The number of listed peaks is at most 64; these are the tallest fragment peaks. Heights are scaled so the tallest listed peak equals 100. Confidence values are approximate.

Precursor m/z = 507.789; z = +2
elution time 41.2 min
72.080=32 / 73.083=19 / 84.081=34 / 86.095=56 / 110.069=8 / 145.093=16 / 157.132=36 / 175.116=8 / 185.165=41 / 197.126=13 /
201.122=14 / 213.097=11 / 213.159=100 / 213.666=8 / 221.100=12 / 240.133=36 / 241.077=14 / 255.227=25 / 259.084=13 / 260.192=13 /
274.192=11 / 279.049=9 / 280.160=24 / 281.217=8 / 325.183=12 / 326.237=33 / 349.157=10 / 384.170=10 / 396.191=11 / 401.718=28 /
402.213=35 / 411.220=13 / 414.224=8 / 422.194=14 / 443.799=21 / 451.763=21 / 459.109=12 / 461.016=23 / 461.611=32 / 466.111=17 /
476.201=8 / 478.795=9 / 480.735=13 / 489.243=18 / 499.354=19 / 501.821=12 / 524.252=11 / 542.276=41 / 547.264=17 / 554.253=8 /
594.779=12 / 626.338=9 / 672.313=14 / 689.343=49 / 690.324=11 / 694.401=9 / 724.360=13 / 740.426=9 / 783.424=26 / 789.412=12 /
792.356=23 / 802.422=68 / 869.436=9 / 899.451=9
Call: LVLFEHTR
Confidence: 0.98
Elemental formula: C47H75N13O12
Calculated mass: 1013.5658 Da
Source protein: Mitochondrial import receptor subunit TOM20 (L484_001647, W9SL37)
Observed mass: 1013.563 Da
Residues whose order the peaks leave open: L1-V2, E5-T7
Labelled peaks:
72.080=32 [V immonium] / 73.083=19 [n/a] / 84.081=34 [n/a] / 86.095=56 [L/I immonium] / 110.069=8 [H immonium] / 145.093=16 [n/a] / 157.132=36 [n/a] / 175.116=8 [y1] / 185.165=41 [a2] / 197.126=13 [n/a] /
201.122=14 [n/a] / 213.097=11 [n/a] / 213.159=100 [b2] / 213.666=8 [n/a] / 221.100=12 [n/a] / 240.133=36 [n/a] / 241.077=14 [n/a] / 255.227=25 [n/a] / 259.084=13 [n/a] / 260.192=13 [n/a] /
274.192=11 [n/a] / 279.049=9 [n/a] / 280.160=24 [n/a] / 281.217=8 [n/a] / 325.183=12 [n/a] / 326.237=33 [n/a] / 349.157=10 [n/a] / 384.170=10 [n/a] / 396.191=11 [y3-NH3] / 401.718=28 [y6++] /
402.213=35 [n/a] / 411.220=13 [n/a] / 414.224=8 [n/a] / 422.194=14 [n/a] / 443.799=21 [n/a] / 451.763=21 [n/a] / 459.109=12 [n/a] / 461.016=23 [n/a] / 461.611=32 [n/a] / 466.111=17 [n/a] /
476.201=8 [n/a] / 478.795=9 [n/a] / 480.735=13 [n/a] / 489.243=18 [n/a] / 499.354=19 [n/a] / 501.821=12 [n/a] / 524.252=11 [y4-H2O] / 542.276=41 [y4] / 547.264=17 [n/a] / 554.253=8 [n/a] /
594.779=12 [n/a] / 626.338=9 [n/a] / 672.313=14 [y5-NH3] / 689.343=49 [y5] / 690.324=11 [n/a] / 694.401=9 [n/a] / 724.360=13 [n/a] / 740.426=9 [n/a] / 783.424=26 [n/a] / 789.412=12 [n/a] /
792.356=23 [n/a] / 802.422=68 [y6] / 869.436=9 [n/a] / 899.451=9 [n/a]

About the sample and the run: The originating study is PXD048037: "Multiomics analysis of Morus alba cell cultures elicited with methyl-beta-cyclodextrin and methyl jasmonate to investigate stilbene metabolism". Taxon: Morus alba. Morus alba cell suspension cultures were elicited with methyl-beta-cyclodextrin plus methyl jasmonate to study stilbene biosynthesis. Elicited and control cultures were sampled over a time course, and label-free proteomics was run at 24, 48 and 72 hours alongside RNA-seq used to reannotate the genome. The sample: material: suspension culture cells; extract: total protein, phenol extraction, tryptic digest; time: 72 h. The proteins were cleaved with trypsin. Measured on 6550 iFunnel Q-TOF LC/MS (CID).